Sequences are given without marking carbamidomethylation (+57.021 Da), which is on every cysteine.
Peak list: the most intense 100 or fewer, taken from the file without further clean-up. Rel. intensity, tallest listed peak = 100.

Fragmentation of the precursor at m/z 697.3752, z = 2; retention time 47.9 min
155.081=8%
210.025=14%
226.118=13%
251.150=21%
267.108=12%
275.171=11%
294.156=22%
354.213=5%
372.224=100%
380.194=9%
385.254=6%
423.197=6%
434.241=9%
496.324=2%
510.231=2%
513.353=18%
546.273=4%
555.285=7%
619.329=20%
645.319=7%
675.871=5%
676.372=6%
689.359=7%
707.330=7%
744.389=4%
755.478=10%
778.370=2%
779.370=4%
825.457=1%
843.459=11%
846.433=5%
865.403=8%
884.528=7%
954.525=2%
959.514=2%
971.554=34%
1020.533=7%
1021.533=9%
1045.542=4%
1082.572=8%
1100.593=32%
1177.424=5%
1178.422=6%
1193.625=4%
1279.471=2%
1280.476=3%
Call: (+43.01)-LHESELEPIRK
Confidence: good, 85%
Precursor error: -0.2 ppm; Explained intensity: 34%; Cleavages seen: 7 of 10
Identified fragments: 513.353 is y4 | 755.478 is y6 | 884.528 is y7 | 971.554 is y8 | 1100.593 is y9 | 619.329 is y10^2 | 294.156 is b2 | 423.197 is b3 | 510.231 is b4 | 546.273 is b9^2 | 496.324 is y4-NH3 | 954.525 is y8-NH3 | 1082.572 is y9-H2O

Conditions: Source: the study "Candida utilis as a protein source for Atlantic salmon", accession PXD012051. Sample source (organism): Salmo salar. Sample conditions: material: blood plasma. Enzymatic digestion was performed using trypsin. The instrument was Q Exactive.